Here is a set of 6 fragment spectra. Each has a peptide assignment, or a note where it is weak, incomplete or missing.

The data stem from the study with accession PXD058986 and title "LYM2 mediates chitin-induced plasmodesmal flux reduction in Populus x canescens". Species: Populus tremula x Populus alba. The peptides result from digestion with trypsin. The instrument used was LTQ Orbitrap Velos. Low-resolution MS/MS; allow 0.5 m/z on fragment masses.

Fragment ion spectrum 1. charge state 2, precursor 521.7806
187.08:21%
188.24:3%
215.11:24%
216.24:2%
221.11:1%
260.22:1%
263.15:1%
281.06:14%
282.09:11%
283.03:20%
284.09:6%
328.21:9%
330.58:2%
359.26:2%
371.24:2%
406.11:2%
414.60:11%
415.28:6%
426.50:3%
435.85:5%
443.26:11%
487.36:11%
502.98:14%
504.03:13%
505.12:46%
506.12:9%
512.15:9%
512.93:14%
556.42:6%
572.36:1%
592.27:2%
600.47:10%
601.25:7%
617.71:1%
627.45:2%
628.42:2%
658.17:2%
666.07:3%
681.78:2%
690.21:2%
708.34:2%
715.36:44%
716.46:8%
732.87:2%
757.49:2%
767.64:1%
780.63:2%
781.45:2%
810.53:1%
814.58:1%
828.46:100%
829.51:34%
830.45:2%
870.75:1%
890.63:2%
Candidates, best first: no confident match

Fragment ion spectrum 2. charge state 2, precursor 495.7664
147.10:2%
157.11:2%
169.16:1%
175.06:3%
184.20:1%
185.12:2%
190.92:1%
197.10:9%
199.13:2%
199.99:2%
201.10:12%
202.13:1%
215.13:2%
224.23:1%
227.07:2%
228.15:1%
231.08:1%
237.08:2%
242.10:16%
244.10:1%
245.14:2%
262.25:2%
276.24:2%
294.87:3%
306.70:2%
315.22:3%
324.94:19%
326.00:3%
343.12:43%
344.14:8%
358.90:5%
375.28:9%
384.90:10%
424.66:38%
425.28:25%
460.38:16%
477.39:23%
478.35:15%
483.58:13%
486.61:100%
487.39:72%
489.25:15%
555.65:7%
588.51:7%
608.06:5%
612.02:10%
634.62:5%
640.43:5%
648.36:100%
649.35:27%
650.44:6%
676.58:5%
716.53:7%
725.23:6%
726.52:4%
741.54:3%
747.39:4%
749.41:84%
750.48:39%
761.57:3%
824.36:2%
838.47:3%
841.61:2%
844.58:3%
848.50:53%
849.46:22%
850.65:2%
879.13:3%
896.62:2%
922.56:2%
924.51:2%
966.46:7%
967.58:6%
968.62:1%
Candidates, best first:
  AAVTPAFADK	90%
Annotated peaks:
147.10: y1
262.25: y2
276.24: y5^2
648.36: y6
324.94: y6^2
749.41: y7
375.28: y7^2
848.50: y8
424.66: y8^2
460.38: y9^2
242.10: b3
343.12: b4
844.58: b9
640.43: b7-18
486.61: p-18^2
649.35: y6 13C
750.48: y7 13C
849.46: y8 13C

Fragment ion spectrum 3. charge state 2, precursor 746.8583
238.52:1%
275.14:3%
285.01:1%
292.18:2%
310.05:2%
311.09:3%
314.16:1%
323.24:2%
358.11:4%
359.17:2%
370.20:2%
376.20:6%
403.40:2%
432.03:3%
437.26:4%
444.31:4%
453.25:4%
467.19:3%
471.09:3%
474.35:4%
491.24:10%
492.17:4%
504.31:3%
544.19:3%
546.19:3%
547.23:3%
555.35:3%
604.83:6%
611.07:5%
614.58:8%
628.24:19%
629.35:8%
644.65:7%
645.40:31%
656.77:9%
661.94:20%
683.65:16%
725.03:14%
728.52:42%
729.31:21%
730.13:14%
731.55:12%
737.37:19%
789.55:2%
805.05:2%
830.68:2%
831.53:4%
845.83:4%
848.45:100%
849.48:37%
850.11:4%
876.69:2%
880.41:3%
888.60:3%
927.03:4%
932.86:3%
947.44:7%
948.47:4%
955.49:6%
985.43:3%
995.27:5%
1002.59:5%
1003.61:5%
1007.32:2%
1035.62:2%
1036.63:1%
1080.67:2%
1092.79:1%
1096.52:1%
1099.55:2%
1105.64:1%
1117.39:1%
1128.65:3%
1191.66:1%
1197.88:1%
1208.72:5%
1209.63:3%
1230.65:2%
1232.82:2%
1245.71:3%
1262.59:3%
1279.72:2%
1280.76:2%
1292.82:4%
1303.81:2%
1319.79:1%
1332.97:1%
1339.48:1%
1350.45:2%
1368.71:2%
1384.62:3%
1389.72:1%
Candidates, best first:
  NVANM(+15.99)VPPYDQTK	85%
  something else	15%
Annotated peaks:
376.20: y3
491.24: y4
848.45: y7
947.44: y8
1208.72: y10
604.83: y10^2
546.19: b5
645.40: b6
1002.59: b9
1245.71: b11
1262.59: y11-17
628.24: b6-17
985.43: b9-17
1099.55: b10-18
492.17: y4 13C
629.35: b6-17 13C
849.48: y7 13C
948.47: y8 13C
1209.63: y10 13C

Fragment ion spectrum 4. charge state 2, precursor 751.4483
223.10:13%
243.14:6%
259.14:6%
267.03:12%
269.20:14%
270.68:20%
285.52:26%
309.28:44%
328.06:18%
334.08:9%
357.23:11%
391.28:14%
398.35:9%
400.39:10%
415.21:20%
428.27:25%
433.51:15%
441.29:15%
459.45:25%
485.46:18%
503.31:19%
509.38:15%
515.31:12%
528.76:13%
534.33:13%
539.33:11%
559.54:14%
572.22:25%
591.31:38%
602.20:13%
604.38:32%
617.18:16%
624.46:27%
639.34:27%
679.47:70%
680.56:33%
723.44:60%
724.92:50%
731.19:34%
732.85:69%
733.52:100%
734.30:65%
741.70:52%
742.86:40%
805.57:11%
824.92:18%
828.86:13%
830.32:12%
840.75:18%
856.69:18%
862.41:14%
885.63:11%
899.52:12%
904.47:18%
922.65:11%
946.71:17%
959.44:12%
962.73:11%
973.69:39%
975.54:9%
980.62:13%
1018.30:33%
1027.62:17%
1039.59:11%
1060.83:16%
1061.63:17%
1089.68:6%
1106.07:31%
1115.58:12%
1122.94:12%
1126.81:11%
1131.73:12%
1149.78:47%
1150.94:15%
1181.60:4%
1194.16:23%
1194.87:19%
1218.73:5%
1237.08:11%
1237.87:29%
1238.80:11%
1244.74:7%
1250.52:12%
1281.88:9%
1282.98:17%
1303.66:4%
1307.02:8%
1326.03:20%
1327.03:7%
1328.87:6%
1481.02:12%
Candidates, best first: unidentified

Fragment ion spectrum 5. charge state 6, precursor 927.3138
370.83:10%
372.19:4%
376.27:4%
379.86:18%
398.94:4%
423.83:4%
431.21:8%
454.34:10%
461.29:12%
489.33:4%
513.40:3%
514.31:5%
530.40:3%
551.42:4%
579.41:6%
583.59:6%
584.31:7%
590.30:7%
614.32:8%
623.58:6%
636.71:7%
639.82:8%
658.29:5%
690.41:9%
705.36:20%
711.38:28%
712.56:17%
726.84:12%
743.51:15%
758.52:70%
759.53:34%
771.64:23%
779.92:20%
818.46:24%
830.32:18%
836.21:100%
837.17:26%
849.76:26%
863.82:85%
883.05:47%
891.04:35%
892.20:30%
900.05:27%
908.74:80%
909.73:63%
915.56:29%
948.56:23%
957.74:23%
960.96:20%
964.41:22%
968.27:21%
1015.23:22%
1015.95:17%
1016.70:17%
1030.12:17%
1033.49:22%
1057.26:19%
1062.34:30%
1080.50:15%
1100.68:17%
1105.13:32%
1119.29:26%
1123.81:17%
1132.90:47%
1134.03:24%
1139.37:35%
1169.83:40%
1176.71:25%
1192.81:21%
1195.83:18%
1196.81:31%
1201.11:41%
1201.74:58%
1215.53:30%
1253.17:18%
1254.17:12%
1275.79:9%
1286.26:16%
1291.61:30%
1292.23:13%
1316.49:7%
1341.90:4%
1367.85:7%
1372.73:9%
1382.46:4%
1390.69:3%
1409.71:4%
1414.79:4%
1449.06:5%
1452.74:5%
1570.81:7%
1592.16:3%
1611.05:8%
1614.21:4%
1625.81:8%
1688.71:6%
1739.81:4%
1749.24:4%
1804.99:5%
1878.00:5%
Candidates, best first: no peptide assigned

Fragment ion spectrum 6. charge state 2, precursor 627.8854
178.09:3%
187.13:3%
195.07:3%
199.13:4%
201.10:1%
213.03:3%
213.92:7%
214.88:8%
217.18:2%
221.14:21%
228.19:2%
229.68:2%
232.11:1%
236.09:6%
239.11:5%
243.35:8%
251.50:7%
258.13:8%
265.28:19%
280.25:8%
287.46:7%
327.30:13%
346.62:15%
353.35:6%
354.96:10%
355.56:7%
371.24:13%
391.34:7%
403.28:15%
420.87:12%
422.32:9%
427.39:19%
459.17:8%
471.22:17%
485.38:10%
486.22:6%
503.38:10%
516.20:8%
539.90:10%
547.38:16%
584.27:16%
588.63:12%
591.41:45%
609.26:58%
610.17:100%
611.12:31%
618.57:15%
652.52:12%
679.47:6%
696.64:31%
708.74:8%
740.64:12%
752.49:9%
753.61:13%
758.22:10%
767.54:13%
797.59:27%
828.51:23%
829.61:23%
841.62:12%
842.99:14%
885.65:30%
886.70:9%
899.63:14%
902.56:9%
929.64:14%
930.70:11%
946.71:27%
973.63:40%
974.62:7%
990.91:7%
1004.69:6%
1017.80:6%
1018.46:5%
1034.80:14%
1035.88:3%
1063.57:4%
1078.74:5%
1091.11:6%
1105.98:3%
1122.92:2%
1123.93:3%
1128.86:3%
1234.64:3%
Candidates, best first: no reliable match